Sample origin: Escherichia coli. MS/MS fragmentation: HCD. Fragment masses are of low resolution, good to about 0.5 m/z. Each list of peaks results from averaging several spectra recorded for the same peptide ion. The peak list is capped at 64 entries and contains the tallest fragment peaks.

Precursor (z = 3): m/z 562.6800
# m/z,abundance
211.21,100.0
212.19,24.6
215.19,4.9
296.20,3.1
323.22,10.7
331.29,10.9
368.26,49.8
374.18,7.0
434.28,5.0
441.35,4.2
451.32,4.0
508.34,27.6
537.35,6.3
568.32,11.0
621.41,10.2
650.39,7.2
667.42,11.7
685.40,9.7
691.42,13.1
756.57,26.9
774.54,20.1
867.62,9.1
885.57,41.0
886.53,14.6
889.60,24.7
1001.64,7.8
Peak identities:
y5: 508.34
y8-17: 774.54
b7-18: 667.42
b6-18: 568.32
y3: 323.22
y6: 621.41
b7: 685.40
y10: 1001.64
b4: 374.18
y4-17: 434.28
y4: 451.32
Rank 1: GTNTVIVLPIGIGQL[Label:13C(6)]GK
Confidence in the match: good
Other contenders: none found
Monoisotopic mass: 1685.0183 Da; Bonds covered: 6 of 16; Protein: Probable L,D-transpeptidase YbiS (ybiS, P0AAX8); Protein positions: 116-132; Species: Escherichia coli; Order not fixed by the main ion series: G1-T4, V5-V7, L8-G11, L15-K17